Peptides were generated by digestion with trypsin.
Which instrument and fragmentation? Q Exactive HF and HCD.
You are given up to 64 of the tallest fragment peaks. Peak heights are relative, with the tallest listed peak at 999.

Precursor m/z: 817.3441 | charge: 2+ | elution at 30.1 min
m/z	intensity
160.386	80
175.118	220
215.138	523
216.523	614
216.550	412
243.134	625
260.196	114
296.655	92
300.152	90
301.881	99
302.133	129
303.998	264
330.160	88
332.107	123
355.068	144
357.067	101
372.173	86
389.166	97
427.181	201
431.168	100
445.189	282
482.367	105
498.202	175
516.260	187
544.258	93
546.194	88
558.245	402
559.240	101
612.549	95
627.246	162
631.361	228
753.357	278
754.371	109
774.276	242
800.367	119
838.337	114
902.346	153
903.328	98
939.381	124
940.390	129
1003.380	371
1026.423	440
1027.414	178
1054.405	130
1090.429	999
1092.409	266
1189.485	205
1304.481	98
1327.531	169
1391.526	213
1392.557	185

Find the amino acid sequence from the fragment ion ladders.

Taking the precursor at m/z 817.3441 with its charge of 2+, we get a neutral mass of 1632.674 Da.

Beginning at water plus a proton (19.018), read the y ions from the C-terminus:
y1 175.118: +156.100 = R
y3 498.202: +323.084 = maybe C(+57.02) + Y; order not shown
y4 627.246: +129.044 = E
y5 774.276: +147.030 = M(+15.99)
y6 902.346: +128.070 = Q
y7 1003.380: +101.034 = T
y8 1090.429: +87.049 = S
y9 1189.485: +99.056 = V
y11 1391.526: +202.041 = maybe D + S; order not shown
Mass difference, last y ion to MH+: 242.15 = maybe K + N; order not shown

The b ions, taken from the N-terminus, build up from a proton (1.007):
b2 243.134: +242.127 = maybe E + L/I, or K + N; order not shown
b3 330.160: +87.026 = S
b4 445.189: +115.029 = D
b5 544.258: +99.069 = V

Result: [242.127 Da]SDVSTQM[+15.9949]E[323.084 Da]R, incomplete where a mass is shown.

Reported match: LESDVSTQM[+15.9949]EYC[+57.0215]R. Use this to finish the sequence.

- LE: calculated 242.127, observed 242.127
- YC[+57.0215]: calculated 323.094, observed 323.084
Calculated mass 1632.676 Da; observed 1632.674 Da.

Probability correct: 0.99
Peak labels:
- y8+, 1090.429
- b2+, 243.134
- a2+, 215.138
- y8-CH4SO+, 1026.423
- y7+, 1003.380
- b4+, 445.189
- y5+, 774.276
- y1+, 175.118
- y11+, 1391.526
- y9+, 1189.485
- b4-H2O+, 427.181
- a5+, 516.260
- y3+, 498.202
- y4+, 627.246
- y6+, 902.346
- int SDV, 302.133
- int ESD, 332.107
- int SDVS, 389.166
- b5+, 544.258
- b3+, 330.160